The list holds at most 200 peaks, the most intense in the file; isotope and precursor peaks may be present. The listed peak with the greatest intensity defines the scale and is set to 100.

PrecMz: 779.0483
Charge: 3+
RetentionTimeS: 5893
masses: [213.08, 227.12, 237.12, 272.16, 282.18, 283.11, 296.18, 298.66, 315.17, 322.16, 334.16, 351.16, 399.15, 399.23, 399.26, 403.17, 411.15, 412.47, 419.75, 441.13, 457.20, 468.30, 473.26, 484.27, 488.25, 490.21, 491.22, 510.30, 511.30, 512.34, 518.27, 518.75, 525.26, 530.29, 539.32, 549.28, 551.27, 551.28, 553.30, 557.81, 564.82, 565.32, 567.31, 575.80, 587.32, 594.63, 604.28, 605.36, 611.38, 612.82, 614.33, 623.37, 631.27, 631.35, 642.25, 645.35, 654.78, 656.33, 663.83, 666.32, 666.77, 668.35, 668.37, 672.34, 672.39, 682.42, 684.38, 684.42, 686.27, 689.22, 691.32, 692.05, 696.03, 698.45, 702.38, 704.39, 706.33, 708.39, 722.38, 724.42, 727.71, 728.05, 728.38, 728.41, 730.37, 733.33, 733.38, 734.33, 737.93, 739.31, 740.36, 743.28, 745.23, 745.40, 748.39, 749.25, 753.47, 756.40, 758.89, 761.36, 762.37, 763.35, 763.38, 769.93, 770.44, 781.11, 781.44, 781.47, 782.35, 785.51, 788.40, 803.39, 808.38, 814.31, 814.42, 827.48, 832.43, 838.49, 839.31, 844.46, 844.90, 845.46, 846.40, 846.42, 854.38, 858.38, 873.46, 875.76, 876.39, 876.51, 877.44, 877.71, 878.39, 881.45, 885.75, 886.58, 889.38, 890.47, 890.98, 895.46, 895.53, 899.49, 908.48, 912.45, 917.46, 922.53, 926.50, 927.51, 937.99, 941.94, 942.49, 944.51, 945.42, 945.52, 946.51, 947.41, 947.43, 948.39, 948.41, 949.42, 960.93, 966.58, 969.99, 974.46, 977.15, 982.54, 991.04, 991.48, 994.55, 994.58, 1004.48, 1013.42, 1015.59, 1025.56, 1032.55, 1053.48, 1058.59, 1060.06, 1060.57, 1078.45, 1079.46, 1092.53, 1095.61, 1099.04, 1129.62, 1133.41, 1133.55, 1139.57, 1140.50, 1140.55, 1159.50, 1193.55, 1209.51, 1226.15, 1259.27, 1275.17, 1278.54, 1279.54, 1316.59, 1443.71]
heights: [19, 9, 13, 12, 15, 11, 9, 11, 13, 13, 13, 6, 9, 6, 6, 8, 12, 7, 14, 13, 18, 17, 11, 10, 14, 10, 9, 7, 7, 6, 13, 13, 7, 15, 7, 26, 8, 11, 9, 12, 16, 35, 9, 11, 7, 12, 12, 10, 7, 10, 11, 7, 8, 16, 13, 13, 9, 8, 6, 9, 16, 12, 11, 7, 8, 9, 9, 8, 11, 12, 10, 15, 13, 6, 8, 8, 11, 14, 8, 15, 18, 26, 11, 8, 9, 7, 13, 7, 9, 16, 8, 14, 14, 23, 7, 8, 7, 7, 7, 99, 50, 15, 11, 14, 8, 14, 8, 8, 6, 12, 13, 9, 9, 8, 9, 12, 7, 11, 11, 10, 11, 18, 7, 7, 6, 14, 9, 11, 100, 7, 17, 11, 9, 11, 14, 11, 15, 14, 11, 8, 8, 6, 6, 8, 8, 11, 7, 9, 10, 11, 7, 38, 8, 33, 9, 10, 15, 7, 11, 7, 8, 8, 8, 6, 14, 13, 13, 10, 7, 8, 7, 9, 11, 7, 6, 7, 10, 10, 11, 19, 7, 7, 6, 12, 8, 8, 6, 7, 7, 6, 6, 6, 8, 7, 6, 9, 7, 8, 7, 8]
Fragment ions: 549.28 is y4, 761.36 is y6, 876.39 is y7, 947.43 is y8, 1078.45 is y9, 1278.54 is y11, 518.27 is b5, 631.35 is b6, 702.38 is b7, 944.51 is b9, 858.38 is y7-H2O, 631.27 is y11-NH3^2, 808.38 is y14-H2O^2, 684.38 is b7-H2O, 926.50 is b9-H2O, 237.12 is a2, 399.15 is ADPD internal, 403.17 is AEMA internal, 623.37 is PVLAEL internal, 762.37 is y6 M+1, 945.52 is b9 M+1, 1079.46 is y9 M+1, 1279.54 is y11 M+1
Sequence: TYGPVLAELIAEMADPDTIC[+57.0215]R (prob. 90%)
Modified residues: carbamidomethylation on C20
Explained intensity: 22%
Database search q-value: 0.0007
Neutral mass: 2334.123 Da

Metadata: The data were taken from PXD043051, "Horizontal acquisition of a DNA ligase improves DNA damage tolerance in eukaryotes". Sample organism: Adineta vaga. The sample: material: whole animal soluble protein extract. Digestion enzyme: trypsin. Spectra from timsTOF Pro.